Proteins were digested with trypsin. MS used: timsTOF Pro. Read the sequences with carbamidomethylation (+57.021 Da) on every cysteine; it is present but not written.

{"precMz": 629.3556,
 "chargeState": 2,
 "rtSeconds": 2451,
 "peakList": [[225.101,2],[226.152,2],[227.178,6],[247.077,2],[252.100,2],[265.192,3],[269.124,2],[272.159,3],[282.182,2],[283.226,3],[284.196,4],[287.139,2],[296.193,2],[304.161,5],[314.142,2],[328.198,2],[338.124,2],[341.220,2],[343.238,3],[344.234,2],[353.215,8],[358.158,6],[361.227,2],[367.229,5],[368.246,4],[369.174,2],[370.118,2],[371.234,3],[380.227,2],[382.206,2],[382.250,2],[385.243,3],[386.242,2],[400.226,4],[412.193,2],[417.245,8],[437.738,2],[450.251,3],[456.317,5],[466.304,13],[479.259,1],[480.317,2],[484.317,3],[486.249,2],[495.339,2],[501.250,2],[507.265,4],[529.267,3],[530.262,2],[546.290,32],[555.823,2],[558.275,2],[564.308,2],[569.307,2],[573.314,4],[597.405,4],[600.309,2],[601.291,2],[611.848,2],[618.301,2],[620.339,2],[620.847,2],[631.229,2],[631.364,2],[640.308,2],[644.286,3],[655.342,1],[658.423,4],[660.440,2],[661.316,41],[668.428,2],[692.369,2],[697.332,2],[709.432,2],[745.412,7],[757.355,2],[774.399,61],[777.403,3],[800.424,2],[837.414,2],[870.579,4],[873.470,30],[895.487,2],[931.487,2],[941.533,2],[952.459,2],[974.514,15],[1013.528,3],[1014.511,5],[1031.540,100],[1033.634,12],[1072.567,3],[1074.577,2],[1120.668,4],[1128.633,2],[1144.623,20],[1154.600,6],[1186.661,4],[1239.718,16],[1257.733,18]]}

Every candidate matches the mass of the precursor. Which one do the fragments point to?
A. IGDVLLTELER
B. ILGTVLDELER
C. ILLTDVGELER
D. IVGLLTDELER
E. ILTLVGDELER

Best fit: B
The number of matched b and y ions is 4 for A, 14 for B, 6 for C, 6 for D and 8 for E.

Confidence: 0.99
Labelled peaks:
* 304.16 = y2
* 417.25 = y3
* 546.29 = y4
* 661.32 = y5
* 774.40 = y6
* 873.47 = y7
* 974.51 = y8
* 1031.54 = y9
* 1144.62 = y10
* 227.18 = b2
* 284.20 = b3
* 385.24 = b4
* 484.32 = b5
* 597.41 = b6
* 287.14 = y2-NH3
* 400.23 = y3-NH3
* 529.27 = y4-NH3
* 644.29 = y5-NH3
* 1013.53 = y9-H2O
* 1014.51 = y9-NH3
* 507.27 = y9-H2O 2+
* 564.31 = y10-NH3 2+
* 367.23 = b4-H2O
* 466.30 = b5-H2O
* 456.32 = a5
* 620.85 = parent-NH3 2+
* 272.16 = internal LGT
* 358.16 = internal LDE